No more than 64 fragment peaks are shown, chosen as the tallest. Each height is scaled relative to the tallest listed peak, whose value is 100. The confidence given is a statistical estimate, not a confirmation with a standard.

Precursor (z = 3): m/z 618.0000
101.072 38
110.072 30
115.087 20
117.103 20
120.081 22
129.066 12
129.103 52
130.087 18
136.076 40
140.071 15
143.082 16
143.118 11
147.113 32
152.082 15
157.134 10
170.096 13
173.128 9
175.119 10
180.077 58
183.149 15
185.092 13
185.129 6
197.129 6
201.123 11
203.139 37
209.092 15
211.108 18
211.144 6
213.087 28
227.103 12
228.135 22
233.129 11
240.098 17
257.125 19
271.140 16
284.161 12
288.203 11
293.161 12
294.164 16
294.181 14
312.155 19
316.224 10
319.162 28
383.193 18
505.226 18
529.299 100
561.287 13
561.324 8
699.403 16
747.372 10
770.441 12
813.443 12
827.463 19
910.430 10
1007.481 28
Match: AAQQPDVLTTGAGIPIGDK [fairly high]
PTMs: none
Error: +2.4 ppm
Bond coverage: 8 of 18
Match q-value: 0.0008
Protein's organism: Equus caballus
Peaks accounted for:
ion	m/z
immonium Q	101.072
a2	115.087
y1-H2O	129.103
y1-NH3	130.087
b2	143.082
y1	147.113
b3	271.140
int PDV	312.155
y3	319.162
int PIGD	383.193
y5	529.299
y7	699.403
y8	770.441
y9	827.463

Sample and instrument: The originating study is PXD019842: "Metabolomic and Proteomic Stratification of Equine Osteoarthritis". Sample origin: Equus caballus. Experimental condition: material: synovial fluid; extract: ProteoMiner depleted. The protein sample was treated with trypsin for digestion. The peptides were measured on Q Exactive.